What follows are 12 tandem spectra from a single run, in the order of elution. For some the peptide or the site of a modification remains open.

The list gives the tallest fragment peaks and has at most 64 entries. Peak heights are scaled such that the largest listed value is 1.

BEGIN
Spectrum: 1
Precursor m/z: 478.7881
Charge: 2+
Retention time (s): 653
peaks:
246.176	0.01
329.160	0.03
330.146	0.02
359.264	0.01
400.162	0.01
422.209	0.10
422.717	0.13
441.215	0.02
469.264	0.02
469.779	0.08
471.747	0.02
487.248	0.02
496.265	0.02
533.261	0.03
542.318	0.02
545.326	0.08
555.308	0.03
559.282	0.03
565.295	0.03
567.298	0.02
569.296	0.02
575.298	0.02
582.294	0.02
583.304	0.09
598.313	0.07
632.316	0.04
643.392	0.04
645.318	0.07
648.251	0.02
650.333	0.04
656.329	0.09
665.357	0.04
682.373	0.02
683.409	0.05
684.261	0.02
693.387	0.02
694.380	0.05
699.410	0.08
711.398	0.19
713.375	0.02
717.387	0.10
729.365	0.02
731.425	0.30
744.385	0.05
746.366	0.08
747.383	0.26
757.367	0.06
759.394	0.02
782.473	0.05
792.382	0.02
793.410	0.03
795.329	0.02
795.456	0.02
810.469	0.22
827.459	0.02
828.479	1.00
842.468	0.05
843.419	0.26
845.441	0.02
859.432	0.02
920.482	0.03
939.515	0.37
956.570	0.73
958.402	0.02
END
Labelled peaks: 246.176 [y2 +VK] | 359.264 [y3 +L] | 545.326 [y5 +GE] | 731.425 [y7 +SV] | 828.479 [y8 +P] | 598.313 [b6] | 711.398 [b7 +L] | 810.469 [b8 +V] | 693.387 [b7-H2O] | 694.380 [b7-NH3] | 683.409 [a7] | 782.473 [a8] | 469.779 [p-H2O++] | 956.570 [p] | 583.304 [PSVGEL internal]
Best hit: KPSVGELVK (85%); or other (15%)

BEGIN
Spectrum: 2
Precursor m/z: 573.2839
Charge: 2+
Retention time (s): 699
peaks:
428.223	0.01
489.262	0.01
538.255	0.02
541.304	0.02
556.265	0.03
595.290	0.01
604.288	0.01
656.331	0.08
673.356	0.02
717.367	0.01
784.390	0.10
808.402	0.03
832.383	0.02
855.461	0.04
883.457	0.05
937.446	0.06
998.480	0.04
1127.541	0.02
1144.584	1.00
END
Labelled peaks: 595.290 [y4] | 808.402 [y6 +NV] | 937.446 [y7 +E]
Best hit: AHENVWYAR (55%); or other (45%)

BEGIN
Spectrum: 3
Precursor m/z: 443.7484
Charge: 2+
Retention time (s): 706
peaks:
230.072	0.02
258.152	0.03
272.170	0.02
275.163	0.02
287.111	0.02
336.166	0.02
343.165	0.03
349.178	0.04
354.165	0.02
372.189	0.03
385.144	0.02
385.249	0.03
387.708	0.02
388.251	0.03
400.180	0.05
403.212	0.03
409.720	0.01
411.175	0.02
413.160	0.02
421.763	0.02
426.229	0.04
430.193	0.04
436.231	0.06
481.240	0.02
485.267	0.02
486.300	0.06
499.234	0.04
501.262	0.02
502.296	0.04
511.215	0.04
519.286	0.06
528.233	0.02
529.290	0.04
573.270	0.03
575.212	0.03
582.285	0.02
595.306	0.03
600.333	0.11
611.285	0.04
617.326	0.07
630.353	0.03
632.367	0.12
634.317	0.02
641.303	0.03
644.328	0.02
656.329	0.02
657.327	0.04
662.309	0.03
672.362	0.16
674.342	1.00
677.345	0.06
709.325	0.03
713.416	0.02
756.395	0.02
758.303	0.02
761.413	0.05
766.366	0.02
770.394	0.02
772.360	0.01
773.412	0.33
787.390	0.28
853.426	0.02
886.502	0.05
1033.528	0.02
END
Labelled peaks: none
Best hit: unidentified

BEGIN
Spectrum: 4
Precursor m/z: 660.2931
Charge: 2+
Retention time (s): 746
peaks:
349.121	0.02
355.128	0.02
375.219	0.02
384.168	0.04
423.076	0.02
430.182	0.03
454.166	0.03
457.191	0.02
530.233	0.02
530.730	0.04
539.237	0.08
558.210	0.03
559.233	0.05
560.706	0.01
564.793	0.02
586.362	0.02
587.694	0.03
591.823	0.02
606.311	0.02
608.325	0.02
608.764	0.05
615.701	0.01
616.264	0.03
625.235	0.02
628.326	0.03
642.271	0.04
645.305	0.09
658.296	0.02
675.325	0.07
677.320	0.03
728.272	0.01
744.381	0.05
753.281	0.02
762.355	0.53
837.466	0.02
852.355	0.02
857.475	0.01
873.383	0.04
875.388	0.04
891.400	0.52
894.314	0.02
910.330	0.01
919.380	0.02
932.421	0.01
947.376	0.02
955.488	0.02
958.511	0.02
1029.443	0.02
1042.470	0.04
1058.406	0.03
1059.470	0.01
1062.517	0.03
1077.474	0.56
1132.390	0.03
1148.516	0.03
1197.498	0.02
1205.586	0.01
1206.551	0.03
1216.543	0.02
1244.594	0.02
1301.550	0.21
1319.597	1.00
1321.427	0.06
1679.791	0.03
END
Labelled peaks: none
Best hit: unassigned

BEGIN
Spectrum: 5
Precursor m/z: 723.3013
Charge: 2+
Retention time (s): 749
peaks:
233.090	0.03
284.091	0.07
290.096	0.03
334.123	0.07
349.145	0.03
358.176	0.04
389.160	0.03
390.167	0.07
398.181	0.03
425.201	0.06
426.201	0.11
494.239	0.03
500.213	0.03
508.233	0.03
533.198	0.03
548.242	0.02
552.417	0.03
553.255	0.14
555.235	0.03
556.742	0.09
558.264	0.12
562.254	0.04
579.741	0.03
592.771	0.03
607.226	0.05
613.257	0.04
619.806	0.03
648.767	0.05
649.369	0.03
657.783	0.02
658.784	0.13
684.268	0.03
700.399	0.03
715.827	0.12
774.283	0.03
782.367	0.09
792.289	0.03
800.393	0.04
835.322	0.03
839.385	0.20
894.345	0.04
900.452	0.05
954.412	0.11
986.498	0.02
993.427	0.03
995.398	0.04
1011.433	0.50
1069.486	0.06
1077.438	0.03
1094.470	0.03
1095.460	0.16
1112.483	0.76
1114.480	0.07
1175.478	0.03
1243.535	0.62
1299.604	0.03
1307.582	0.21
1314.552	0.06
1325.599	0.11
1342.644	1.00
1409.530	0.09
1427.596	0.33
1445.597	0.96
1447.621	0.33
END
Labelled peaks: none
Best hit: no confident match

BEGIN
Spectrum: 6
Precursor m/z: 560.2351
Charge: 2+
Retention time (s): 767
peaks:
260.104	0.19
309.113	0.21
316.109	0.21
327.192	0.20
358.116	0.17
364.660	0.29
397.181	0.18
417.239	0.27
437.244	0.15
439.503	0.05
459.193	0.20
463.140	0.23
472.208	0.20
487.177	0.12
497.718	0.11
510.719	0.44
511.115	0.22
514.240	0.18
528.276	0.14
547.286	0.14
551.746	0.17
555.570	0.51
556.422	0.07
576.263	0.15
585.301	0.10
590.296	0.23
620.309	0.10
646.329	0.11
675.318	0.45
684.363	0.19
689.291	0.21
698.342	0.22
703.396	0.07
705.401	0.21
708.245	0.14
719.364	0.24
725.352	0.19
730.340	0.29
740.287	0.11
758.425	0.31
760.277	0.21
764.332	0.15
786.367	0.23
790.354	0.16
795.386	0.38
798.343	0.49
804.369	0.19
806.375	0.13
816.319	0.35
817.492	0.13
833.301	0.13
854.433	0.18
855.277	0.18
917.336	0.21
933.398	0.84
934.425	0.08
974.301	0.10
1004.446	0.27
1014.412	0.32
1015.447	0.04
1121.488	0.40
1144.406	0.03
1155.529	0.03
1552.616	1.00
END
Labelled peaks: 417.239 [y3 +LER] | 675.318 [y5 +EE] | 804.369 [y6 +E] | 933.398 [y7 +E] | 1004.446 [y8 +A] | 316.109 [b3 +DAE] | 816.319 [b7] | 528.276 [y4-H2O] | 786.367 [y6-H2O]
Best hit: DAEEEELER (85%); or other (15%)

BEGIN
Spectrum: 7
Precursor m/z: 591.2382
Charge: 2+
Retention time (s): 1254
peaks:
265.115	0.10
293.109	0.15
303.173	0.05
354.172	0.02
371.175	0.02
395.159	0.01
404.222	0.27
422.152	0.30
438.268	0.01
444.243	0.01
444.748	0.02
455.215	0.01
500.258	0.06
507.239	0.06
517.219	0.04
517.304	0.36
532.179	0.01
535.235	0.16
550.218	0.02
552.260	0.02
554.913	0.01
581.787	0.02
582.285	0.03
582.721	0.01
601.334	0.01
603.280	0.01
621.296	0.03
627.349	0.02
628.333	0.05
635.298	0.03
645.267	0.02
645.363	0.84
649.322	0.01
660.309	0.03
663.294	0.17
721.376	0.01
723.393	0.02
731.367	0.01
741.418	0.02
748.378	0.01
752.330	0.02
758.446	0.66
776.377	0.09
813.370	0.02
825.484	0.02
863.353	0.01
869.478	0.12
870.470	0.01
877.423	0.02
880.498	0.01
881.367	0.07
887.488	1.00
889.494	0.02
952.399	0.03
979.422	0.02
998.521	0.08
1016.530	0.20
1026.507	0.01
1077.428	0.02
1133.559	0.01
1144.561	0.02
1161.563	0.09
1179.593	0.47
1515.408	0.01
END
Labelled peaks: 621.296 [y5] | 752.330 [y6 +M] | 881.367 [y7 +E] | 952.399 [y8 +A] | 603.280 [y5-H2O] | 863.353 [y7-H2O] | 582.721 [p-NH3++]
Best hit: NDAEMDLDMK (80%); or other (20%)
Probable co-eluting peptide: YEELQITAGR (2+, m/z 590.30): 404.222 [y4] | 663.294 [b5] | 776.377 [b6] | 1016.530 [y9]

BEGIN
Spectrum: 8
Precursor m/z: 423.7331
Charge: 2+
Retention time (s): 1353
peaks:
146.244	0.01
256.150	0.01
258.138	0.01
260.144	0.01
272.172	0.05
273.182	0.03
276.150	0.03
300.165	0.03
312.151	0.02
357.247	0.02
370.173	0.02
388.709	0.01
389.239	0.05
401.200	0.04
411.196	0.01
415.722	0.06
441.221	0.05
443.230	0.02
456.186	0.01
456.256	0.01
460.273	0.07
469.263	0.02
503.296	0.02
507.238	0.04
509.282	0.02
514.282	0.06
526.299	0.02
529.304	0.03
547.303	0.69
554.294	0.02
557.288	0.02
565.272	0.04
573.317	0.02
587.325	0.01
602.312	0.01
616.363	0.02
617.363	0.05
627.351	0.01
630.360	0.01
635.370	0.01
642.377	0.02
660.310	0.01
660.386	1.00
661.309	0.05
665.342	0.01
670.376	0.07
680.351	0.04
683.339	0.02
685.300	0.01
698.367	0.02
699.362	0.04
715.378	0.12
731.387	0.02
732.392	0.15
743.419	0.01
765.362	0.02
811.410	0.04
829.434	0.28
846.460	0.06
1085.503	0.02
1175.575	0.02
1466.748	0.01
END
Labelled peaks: 276.150 [y2 +EK] | 389.239 [y3 +L] | 460.273 [y4 +A] | 547.303 [y5 +S] | 660.386 [y6 +L] | 300.165 [b2 +WL] | 258.138 [y2-H2O] | 529.304 [y5-H2O] | 642.377 [y6-H2O] | 272.172 [a2] | 846.460 [p] | 401.200 [SALE internal]
Best hit: WLSALEK (95%)

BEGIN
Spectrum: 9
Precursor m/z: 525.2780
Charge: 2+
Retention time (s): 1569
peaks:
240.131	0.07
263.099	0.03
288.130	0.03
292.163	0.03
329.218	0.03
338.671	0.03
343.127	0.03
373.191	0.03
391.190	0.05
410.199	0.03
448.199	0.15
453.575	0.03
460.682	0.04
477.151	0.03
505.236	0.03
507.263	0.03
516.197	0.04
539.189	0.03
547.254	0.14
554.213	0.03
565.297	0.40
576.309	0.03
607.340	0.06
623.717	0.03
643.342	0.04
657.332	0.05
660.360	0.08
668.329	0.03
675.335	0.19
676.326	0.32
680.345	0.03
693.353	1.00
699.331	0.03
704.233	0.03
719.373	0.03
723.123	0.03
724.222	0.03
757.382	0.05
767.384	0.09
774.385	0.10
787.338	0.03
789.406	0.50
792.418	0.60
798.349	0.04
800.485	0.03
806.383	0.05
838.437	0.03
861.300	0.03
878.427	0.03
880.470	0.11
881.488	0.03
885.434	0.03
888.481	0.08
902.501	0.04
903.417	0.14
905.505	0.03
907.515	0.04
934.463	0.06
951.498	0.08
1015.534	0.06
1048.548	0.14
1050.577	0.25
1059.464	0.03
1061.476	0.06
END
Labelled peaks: 565.297 [y5] | 693.353 [y6 +Q] | 792.418 [y7 +V] | 905.505 [y8 +L] | 675.335 [y6-H2O] | 676.326 [y6-NH3] | 338.671 [y6-NH3++] | 888.481 [y8-NH3] | 240.131 [b3-H2O] | 885.434 [b9-H2O]
Best hit: GSLVQGFDVK (80%); or other (20%)

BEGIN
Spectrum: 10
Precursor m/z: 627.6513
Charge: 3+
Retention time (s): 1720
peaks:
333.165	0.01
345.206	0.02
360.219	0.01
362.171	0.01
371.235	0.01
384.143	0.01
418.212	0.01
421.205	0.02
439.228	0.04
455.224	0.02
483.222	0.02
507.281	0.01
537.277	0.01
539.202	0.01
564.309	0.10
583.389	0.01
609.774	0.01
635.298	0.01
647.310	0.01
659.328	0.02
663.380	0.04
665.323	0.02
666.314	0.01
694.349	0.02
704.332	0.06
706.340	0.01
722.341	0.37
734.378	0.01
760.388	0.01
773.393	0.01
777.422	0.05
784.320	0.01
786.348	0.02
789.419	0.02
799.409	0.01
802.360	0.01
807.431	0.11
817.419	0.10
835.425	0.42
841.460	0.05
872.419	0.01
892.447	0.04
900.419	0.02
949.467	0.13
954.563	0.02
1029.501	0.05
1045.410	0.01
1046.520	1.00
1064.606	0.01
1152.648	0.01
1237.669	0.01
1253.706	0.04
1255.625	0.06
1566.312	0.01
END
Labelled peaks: none
Best hit: not identified

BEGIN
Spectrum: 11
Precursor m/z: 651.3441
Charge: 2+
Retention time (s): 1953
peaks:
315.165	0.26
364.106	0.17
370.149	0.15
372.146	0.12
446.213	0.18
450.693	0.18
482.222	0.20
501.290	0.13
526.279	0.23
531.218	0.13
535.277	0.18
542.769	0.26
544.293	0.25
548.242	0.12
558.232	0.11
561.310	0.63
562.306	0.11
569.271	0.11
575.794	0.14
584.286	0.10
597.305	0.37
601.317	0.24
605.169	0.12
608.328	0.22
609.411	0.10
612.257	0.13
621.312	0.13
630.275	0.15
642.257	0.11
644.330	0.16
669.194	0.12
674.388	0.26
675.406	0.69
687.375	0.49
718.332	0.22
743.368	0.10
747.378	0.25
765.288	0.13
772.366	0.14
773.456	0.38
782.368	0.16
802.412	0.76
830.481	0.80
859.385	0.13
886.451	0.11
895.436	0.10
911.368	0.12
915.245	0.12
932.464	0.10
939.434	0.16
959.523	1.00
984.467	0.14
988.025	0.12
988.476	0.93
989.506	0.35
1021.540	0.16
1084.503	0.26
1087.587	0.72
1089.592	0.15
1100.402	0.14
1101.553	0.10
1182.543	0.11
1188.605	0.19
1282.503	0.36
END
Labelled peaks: 687.375 [y7] | 802.412 [y8 +D] | 988.476 [y9 +W] | 1101.553 [y10 +L] | 1188.605 [y11 +S] | 315.165 [y3-NH3] | 542.769 [y10-NH3++] | 597.305 [b5-H2O]
Best hit: ISLWDLNGAGQK (85%); or other (15%)

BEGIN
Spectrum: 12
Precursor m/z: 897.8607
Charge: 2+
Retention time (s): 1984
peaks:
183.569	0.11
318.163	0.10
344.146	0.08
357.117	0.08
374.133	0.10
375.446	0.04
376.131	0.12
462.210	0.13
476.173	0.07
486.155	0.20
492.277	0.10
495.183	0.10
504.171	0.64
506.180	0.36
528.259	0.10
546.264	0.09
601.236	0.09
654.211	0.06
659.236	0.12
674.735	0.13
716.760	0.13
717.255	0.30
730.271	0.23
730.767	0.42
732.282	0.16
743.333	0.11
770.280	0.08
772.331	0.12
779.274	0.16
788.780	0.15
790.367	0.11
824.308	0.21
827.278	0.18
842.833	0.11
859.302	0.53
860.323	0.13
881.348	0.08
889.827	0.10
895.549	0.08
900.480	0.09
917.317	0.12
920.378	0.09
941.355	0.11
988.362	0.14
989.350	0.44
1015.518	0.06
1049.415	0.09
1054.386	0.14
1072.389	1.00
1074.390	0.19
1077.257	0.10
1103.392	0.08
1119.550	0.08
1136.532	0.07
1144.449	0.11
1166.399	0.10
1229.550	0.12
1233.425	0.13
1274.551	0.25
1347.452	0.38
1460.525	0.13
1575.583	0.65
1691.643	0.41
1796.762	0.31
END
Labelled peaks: none
Best hit: unassigned

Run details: The sample under study is from Periconia digitata. The sample: strain: Y3 (CNCM I-4278); material: mycelium. The protein sample was treated with trypsin for digestion. Mass spectrometer used: timsTOF Pro.